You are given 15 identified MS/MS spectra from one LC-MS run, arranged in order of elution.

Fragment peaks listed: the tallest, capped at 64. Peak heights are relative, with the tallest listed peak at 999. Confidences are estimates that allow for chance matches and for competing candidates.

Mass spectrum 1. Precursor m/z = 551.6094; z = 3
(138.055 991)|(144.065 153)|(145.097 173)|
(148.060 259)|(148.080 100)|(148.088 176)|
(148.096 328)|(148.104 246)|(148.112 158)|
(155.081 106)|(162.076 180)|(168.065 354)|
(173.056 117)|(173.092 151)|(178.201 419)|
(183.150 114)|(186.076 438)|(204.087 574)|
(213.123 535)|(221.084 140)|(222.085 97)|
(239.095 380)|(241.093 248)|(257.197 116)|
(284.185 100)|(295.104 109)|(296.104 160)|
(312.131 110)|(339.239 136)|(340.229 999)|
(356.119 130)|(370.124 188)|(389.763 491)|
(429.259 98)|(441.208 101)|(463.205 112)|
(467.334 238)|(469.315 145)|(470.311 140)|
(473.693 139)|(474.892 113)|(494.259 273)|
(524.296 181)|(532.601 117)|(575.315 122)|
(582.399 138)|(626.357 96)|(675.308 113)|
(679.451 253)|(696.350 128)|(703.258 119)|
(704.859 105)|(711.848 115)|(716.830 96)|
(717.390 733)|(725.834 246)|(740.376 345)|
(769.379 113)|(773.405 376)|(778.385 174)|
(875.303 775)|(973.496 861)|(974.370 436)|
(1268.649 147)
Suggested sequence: GDDDNDKDVPIKKPP (99%)
Matched peaks: 340.229 = y6^2+; 875.303 = b8; 213.123 = y2; 389.763 = y7^2+; 974.370 = b9; 494.259 = y13^3+; 679.451 = y6; 467.334 = int. PIKK; 469.315 = y4; 582.399 = y5; 339.239 = int. PIK; 173.056 = b2; 532.601 = y14^3+; 711.848 = b13-H2O^2+; 769.379 = b14^2+

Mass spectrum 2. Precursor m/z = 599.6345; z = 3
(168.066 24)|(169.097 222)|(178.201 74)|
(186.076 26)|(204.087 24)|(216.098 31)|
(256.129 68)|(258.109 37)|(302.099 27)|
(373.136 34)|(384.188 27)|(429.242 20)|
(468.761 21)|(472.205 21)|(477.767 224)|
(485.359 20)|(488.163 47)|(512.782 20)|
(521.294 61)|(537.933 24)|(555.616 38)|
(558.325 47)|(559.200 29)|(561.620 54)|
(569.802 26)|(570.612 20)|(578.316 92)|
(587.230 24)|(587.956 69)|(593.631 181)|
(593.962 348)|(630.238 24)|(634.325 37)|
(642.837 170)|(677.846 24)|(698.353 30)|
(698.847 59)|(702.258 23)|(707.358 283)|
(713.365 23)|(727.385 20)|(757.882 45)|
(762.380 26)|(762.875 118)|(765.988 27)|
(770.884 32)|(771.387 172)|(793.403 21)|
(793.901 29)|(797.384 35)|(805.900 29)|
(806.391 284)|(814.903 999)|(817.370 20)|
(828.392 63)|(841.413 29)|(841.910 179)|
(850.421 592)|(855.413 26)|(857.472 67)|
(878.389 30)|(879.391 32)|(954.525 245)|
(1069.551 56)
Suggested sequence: PASQEENPSLAVRREN (90%)
Matched peaks: 814.903 = y14^2+; 850.421 = y15^2+; 593.962 = precursor-NH3^3+; 806.391 = y14-NH3^2+; 707.358 = y12^2+; 169.097 = b2; 593.631 = precursor-H2O^3+; 841.910 = y15-NH3^2+; 771.387 = y13^2+; 642.837 = y11^2+; 762.875 = y13-NH3^2+; 578.316 = y10^2+; 256.129 = b3; 521.294 = y9^2+; 698.847 = y12-NH3^2+; 634.325 = y11-NH3^2+; 258.109 = int. QE; 373.136 = int. EEN; 216.098 = int. SQ; 698.353 = y12-H2O^2+; 841.413 = y15-H2O^2+; 805.900 = y14-H2O^2+; 384.188 = b4; 569.802 = y10-NH3^2+; 762.380 = y13-H2O^2+; 512.782 = y9-NH3^2+; 727.385 = y6-NH3

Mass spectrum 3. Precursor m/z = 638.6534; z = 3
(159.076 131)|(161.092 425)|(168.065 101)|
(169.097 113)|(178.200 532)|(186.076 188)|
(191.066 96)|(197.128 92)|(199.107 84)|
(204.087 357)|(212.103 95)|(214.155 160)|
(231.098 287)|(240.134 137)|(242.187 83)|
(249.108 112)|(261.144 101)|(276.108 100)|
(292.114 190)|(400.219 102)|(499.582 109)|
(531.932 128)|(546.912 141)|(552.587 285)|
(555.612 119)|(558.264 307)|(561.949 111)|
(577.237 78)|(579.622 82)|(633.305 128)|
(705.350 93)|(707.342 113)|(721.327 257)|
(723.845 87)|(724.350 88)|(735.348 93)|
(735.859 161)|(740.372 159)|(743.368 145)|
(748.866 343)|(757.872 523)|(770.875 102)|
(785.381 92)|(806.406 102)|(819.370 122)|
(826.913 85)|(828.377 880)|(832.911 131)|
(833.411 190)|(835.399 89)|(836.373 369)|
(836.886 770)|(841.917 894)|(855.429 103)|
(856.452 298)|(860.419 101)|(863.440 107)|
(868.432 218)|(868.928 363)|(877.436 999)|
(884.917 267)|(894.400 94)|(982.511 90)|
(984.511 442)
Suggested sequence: TPGDRNVKNPNYGTPAAAA (99%)
Matched peaks: 877.436 = b17^2+; 841.917 = b16^2+; 757.872 = b14^2+; 161.092 = y2; 868.928 = b17-NH3^2+; 748.866 = b14-H2O^2+; 868.432 = b17-H2O^2+; 833.411 = b16-NH3^2+; 740.372 = b7; 240.134 = int. PAA; 832.911 = b16-H2O^2+; 707.342 = b13^2+; 806.406 = b15^2+; 400.219 = y5; 982.511 = b9; 835.399 = y9; 199.107 = b2
Another precursor seems to contribute: LVDRDSGLQTGD, charge 2, m/z 638.31; its peaks: 191.066 = y2; 292.114 = y3; 743.368 = b7; 856.452 = b8; 984.511 = b9

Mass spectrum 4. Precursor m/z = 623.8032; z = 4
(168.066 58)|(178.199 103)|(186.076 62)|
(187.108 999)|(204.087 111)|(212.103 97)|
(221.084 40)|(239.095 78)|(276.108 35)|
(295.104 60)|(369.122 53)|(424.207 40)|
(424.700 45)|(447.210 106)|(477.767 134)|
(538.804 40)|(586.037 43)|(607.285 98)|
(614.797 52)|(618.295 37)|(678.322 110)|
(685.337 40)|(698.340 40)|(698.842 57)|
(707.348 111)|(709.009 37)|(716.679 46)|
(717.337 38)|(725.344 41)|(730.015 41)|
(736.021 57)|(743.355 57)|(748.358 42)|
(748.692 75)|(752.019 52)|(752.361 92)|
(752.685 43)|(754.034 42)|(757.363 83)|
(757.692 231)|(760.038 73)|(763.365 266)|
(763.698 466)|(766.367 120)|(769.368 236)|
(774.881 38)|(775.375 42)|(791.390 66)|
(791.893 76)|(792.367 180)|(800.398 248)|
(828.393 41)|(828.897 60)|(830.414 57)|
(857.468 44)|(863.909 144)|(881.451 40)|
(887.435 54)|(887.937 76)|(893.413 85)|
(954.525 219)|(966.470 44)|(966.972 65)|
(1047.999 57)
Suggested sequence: TREGYANTPGDRNVKNPNYGTPA (90%)
Matched peaks: 187.108 = y2; 800.398 = y15^2+; 769.368 = b21^3+; 792.367 = b7; 766.367 = b14^2+; 678.322 = b6; 447.210 = b8^2+; 607.285 = b5; 212.103 = int. NP; 893.413 = b8; 757.363 = b14-H2O^2+; 791.893 = y15-H2O^2+ isotope; 887.937 = b16^2+ isotope; 791.390 = y15-H2O^2+; 830.414 = b15^2+; 743.355 = y14-NH3^2+; 887.435 = b16^2+; 716.679 = b19^3+

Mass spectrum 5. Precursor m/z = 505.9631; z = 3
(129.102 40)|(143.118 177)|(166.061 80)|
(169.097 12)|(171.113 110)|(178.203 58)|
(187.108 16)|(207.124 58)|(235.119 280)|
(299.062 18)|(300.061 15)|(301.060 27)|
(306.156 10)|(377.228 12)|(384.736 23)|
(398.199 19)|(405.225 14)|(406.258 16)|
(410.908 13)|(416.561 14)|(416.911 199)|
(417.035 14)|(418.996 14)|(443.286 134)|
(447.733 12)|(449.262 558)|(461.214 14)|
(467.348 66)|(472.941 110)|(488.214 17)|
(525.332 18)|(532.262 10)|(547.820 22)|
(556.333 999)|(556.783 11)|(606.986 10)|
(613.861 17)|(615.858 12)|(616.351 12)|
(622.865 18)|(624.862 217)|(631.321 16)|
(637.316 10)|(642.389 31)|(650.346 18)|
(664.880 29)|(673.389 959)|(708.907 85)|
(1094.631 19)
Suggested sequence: VAPHPEVRQRLLT (90%)
Matched peaks: 556.333 = y9^2+; 673.389 = y11^2+; 449.262 = y11^3+; 235.119 = int. PH; 624.862 = y10^2+; 416.911 = y10^3+; 143.118 = a2; 443.286 = y7^2+; 472.941 = y12^3+; 171.113 = b2; 708.907 = y12^2+; 207.124 = int. PH-CO; 664.880 = y11-NH3^2+; 547.820 = y9-NH3^2+; 1094.631 = y9-NH3; 631.321 = b6; 405.225 = b4; 461.214 = int. PHPE; 616.351 = y10-NH3^2+; 169.097 = int. AP; 615.858 = y10-H2O^2+; 377.228 = a4; 306.156 = int. APH

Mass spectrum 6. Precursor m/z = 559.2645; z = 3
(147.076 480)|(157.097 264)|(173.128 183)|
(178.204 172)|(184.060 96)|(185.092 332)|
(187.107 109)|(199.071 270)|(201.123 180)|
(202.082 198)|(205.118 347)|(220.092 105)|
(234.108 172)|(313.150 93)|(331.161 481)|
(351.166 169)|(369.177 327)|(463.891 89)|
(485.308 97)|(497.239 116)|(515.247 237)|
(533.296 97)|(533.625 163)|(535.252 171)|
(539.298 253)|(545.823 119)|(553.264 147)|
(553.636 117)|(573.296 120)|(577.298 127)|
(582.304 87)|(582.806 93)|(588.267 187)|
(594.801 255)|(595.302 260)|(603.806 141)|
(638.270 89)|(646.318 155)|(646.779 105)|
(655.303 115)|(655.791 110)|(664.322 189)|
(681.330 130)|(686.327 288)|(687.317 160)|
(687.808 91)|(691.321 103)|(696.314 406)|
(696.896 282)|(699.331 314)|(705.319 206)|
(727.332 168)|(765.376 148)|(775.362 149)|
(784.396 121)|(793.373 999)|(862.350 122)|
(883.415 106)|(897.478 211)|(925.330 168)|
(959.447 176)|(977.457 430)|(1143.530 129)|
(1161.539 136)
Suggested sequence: PPSPPTSEPSPSPSPSQ (99%)
Matched peaks: 793.373 = b8; 331.161 = y3; 147.076 = y1; 977.457 = b10; 369.177 = int. PSPS; 699.331 = y7; 515.247 = y5; 959.447 = b10-H2O; 234.108 = y2; 646.318 = b7-H2O; 775.362 = b8-H2O; 765.376 = a8; 553.264 = precursor-H2O^3+; 1161.539 = b12; 1143.530 = b12-H2O; 577.298 = b6; 497.239 = y5-H2O; 883.415 = y9; 313.150 = y3-H2O

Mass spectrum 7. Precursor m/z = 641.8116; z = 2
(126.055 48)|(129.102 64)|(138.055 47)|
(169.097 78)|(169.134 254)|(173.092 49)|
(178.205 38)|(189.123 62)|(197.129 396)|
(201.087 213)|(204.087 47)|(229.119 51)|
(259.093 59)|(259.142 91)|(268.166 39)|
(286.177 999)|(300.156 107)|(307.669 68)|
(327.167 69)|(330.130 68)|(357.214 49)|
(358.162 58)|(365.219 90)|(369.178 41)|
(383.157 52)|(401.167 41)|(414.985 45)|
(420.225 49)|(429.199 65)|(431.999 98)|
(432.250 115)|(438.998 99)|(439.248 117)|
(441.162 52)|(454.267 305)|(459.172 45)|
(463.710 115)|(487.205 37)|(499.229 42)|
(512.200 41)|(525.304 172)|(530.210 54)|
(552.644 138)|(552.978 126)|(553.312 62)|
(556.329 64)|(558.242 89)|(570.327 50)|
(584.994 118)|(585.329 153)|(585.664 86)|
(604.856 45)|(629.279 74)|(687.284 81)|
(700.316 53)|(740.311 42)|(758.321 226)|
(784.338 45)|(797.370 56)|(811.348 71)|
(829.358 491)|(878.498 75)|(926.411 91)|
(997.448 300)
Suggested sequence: AEVEEEAAPAPVA (99%)
Matched peaks: 286.177 = y3; 829.358 = b8; 197.129 = int. PV; 454.267 = y5; 997.448 = b10; 169.134 = int. PV-CO; 758.321 = b7; 201.087 = b2; 525.304 = y6; 300.156 = b3; 926.411 = b9; 365.219 = int. PAPV; 558.242 = b5; 687.284 = b6; 169.097 = int. AP; 811.348 = b8-H2O; 330.130 = int. EEA; 429.199 = b4; 189.123 = y2; 259.093 = int. EE; 358.162 = int. EVE; 229.119 = int. EV; 173.092 = a2; 357.214 = y4; 459.172 = int. EEEA; 740.311 = b7-H2O; 369.178 = int. EAAP; 401.167 = int. EEAA; 268.166 = y3-H2O; 487.205 = int. EVEE

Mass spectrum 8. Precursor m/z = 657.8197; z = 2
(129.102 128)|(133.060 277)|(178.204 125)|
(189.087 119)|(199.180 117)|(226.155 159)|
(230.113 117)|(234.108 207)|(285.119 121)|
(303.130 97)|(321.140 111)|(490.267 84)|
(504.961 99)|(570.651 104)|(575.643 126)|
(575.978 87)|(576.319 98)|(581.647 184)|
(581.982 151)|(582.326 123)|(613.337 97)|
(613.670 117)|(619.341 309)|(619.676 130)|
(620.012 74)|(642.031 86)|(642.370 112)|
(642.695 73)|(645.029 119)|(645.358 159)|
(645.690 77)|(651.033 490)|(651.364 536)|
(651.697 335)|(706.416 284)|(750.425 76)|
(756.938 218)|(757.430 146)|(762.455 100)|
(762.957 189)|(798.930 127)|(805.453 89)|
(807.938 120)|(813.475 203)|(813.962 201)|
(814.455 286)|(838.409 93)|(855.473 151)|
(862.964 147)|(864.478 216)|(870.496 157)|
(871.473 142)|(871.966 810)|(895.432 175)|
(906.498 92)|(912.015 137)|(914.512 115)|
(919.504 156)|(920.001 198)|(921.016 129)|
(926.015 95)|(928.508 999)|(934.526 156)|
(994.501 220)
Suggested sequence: FDKVNYAGVSTN (90%)
Matched peaks: 133.060 = y1; 994.501 = b9; 234.108 = y2; 895.432 = b8; 321.140 = y3; 303.130 = y3-H2O; 838.409 = b7; 490.267 = b4

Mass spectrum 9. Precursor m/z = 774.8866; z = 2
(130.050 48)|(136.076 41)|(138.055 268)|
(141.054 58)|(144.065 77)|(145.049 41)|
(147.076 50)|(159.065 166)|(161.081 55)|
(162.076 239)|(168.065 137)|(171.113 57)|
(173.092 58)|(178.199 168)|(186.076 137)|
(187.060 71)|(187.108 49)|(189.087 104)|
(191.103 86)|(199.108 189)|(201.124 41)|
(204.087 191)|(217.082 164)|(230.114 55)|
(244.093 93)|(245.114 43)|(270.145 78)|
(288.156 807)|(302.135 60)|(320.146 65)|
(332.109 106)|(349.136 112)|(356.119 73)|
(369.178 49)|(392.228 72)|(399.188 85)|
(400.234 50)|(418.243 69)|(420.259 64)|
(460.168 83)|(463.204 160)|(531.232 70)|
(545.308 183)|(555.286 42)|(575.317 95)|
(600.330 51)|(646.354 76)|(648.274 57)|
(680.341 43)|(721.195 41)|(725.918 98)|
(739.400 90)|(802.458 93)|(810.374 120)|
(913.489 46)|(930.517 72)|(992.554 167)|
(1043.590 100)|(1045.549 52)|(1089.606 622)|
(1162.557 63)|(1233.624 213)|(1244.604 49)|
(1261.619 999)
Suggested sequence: SEDQPPRPPTGVPTA (99%)
Matched peaks: 1261.619 = b12; 288.156 = y3; 1089.606 = y11; 1233.624 = a12; 199.108 = int. PT; 545.308 = y11^2+; 992.554 = y10; 217.082 = b2; 810.374 = b7; 332.109 = b3; 189.087 = a2; 244.093 = int. DQ; 739.400 = y8; 191.103 = y2; 460.168 = b4; 270.145 = y3-H2O; 1162.557 = b11; 173.092 = y2-H2O; 171.113 = int. PT-CO; 600.330 = y12-H2O^2+

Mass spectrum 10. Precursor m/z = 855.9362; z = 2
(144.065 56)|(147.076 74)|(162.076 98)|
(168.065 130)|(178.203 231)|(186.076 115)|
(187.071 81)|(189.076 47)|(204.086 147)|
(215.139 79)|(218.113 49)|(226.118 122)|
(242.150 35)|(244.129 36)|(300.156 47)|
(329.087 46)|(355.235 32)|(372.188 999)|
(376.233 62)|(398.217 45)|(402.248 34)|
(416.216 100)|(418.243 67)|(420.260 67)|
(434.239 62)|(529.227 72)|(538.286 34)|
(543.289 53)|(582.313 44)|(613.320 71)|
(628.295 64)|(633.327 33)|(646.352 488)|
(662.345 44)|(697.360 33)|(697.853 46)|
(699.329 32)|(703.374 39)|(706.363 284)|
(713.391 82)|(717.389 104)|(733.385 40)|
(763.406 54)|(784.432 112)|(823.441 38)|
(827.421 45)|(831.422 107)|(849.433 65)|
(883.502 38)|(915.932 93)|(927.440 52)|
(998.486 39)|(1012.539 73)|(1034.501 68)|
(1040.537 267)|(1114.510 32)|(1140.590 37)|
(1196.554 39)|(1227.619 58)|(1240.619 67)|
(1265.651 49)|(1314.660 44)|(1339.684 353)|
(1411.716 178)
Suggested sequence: DALPSSQEVAKNVPGAQ (99%)
Matched peaks: 372.188 = y4; 1339.684 = b13; 706.363 = y14^2+; 1411.716 = y14; 226.118 = int. PGA; 784.432 = y8; 713.391 = y7; 187.071 = b2; 147.076 = y1; 1012.539 = y10; 529.227 = int. PSSQE; 1240.619 = b12; 628.295 = int. PSSQEV; 1227.619 = y12; 927.440 = b9; 218.113 = y2; 300.156 = b3; 697.853 = y14-NH3^2+; 1314.660 = y13; 998.486 = b10; 883.502 = y9; 1140.590 = y11; 697.360 = y14-H2O^2+; 699.329 = b7

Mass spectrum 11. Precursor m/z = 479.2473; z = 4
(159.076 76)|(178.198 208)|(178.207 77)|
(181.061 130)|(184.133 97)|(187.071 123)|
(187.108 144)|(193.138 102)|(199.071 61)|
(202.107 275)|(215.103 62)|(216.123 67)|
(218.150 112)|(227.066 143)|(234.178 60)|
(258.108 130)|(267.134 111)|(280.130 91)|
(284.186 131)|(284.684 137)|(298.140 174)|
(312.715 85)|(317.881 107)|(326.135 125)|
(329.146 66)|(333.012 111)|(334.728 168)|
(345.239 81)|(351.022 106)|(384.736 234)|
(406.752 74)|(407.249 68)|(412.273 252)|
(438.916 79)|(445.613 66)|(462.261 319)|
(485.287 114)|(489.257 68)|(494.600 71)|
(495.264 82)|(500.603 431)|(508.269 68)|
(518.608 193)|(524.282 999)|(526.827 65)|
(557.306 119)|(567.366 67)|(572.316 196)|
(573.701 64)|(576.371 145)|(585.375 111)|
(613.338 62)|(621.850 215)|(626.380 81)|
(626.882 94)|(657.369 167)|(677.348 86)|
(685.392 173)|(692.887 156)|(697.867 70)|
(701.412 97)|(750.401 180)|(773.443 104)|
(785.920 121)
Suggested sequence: EDVADAAVKNARDNLNKA (99%)
Matched peaks: 524.282 = y15^3+; 500.603 = y14^3+; 462.261 = y13^3+; 621.850 = y11^2+; 572.316 = y10^2+; 750.401 = y14^2+; 657.369 = y12^2+; 692.887 = y13^2+; 227.066 = b2-H2O; 258.108 = int. ADA; 326.135 = b3-H2O; 785.920 = y15^2+; 557.306 = y16^3+; 218.150 = y2; 508.269 = y9^2+; 329.146 = int. ADAA; 613.338 = y11-NH3^2+

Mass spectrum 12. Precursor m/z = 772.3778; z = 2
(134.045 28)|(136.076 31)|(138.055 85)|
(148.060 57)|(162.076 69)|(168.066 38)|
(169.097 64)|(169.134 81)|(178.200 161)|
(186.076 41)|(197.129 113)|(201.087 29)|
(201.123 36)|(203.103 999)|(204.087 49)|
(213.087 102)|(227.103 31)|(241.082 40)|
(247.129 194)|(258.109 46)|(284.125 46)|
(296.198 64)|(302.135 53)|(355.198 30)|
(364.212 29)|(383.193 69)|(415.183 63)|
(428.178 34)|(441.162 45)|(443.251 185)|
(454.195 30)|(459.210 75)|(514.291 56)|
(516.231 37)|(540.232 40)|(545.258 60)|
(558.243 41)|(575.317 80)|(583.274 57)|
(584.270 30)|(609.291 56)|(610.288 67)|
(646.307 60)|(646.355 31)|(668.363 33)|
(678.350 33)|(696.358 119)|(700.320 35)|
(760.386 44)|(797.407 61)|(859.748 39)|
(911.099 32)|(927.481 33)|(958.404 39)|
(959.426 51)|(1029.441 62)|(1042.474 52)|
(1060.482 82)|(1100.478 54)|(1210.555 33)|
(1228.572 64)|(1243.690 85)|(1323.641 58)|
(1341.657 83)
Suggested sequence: TSAADVTPSETPAIPS (90%)
Matched peaks: 203.103 = y2; 696.358 = y7-H2O; 1341.657 = b14; 1060.482 = b11; 1228.572 = b13; 415.183 = int. TPSE; 646.307 = b7; 545.258 = b6; 1323.641 = b14-H2O; 583.274 = int. PSETPA; 1042.474 = b11-H2O; 959.426 = b10; 258.109 = int. AAD; 428.178 = b5-H2O; 1210.555 = b13-H2O

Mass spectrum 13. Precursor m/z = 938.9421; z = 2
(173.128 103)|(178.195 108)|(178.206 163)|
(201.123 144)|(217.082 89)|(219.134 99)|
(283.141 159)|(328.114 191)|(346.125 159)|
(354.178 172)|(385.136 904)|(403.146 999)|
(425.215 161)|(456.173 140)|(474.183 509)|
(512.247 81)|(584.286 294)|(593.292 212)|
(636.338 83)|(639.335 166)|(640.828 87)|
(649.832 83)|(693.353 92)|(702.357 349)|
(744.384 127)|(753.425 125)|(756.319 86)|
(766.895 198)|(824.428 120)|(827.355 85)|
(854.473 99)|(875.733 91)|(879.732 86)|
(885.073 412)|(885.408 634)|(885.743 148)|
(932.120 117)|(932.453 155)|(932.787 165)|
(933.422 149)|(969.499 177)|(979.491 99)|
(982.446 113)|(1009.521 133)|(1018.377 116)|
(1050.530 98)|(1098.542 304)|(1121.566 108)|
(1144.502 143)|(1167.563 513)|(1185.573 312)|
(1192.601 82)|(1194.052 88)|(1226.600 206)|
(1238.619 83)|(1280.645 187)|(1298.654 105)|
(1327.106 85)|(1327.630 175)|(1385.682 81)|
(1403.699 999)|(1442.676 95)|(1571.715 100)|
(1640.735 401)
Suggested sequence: (ac)-SDTGAPGGAAASKITDESIS (99%)
Matched peaks: 403.146 = b4; 1403.699 = y15; 385.136 = b4-H2O; 474.183 = b5; 1640.735 = b18-H2O; 702.357 = y15^2+; 1226.600 = b14; 328.114 = b3-H2O; 354.178 = int. PGGAA; 425.215 = int. PGGAAA; 283.141 = int. GAPG; 346.125 = b3; 201.123 = y2-H2O; 456.173 = b5-H2O; 1121.566 = y11; 1571.715 = b17; 219.134 = y2; 979.491 = y9; 1050.530 = y10; 1442.676 = b16; 693.353 = y15-H2O^2+; 217.082 = a2; 756.319 = b9; 827.355 = b10; 1192.601 = y12; 1385.682 = y15-H2O

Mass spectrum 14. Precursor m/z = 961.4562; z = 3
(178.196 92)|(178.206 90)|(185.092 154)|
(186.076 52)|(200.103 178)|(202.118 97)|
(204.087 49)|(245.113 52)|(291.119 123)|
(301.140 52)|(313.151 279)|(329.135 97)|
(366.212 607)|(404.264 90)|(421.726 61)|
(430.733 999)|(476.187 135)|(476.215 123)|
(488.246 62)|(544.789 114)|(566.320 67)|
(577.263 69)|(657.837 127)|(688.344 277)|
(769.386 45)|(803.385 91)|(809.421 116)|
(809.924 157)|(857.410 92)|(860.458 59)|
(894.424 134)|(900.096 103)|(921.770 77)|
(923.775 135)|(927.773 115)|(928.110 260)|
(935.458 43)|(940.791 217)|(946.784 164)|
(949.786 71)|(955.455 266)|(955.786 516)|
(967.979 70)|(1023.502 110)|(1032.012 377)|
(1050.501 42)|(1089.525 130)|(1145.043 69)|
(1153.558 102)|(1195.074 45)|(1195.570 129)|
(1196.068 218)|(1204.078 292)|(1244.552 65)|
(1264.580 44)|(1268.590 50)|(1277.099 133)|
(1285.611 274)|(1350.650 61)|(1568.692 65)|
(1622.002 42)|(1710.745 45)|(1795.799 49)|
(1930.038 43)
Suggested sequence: (ac)-AAQYTQDQSTEFRPELDEPRRTTT (99%)
Matched peaks: 430.733 = y7^2+; 366.212 = y6^2+; 955.786 = precursor-NH3^3+; 1032.012 = y17^2+; 1204.078 = y20^2+; 313.151 = b3; 1285.611 = y21^2+; 955.455 = precursor-H2O^3+; 1196.068 = y20-NH3^2+ isotope; 200.103 = int. AQ; 809.924 = y13^2+ isotope; 185.092 = b2; 923.775 = y23^3+; 1277.099 = y21-NH3^2+; 1089.525 = y18^2+; 1195.570 = y20-NH3^2+; 657.837 = y11^2+; 476.215 = b4; 809.421 = y13^2+; 544.789 = y9^2+; 1023.502 = y17-NH3^2+; 900.096 = y22^3+; 1153.558 = y19^2+; 857.410 = y21^3+; 967.979 = y16^2+; 1145.043 = y19-NH3^2+; 577.263 = b5; 1568.692 = b13; 488.246 = y8^2+; 421.726 = y7-H2O^2+; 860.458 = y7; 1195.074 = y20-H2O^2+

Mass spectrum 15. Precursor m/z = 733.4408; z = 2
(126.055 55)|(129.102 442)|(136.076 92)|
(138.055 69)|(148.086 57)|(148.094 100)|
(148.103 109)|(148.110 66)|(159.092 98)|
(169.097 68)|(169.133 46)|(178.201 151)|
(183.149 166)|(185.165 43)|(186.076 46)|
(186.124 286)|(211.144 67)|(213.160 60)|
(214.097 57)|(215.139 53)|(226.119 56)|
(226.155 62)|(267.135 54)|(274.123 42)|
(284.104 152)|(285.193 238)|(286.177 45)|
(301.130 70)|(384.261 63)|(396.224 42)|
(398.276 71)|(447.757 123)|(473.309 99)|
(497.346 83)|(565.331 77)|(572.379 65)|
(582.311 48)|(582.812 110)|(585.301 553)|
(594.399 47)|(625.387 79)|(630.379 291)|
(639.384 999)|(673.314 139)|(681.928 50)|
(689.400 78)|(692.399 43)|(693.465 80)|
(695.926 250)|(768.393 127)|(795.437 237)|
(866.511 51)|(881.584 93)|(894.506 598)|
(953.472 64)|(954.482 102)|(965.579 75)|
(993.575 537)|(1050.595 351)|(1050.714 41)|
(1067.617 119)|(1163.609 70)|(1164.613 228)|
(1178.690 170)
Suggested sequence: (ac)-ARSIDPLVVGKVIG (99%)
Matched peaks: 639.384 = b12^2+; 894.506 = b8; 585.301 = b5; 993.575 = b9; 1050.595 = b10; 630.379 = b12-H2O^2+; 186.124 = int. GK; 695.926 = b13^2+; 285.193 = int. VGK; 795.437 = b7; 1178.690 = b11; 183.149 = int. PL-CO; 447.757 = b8^2+; 473.309 = y5; 881.584 = y9; 965.579 = a9; 398.276 = y4-H2O; 211.144 = int. PL; 572.379 = y6; 384.261 = int. VVGK; 213.160 = int. LV; 866.511 = a8; 594.399 = int. PLVVGK; 185.165 = int. LV-CO

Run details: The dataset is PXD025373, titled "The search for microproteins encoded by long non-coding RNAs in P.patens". Sample origin: Physcomitrium patens. Endogenous peptide extraction as described previously; LC-MS/MS on a Q Exactive HF. Recorded for this sample: material: gametophore; extract: endogenous peptides. Digestion protocol: none (no protease). Instrument = Q Exactive HF; fragmentation = HCD.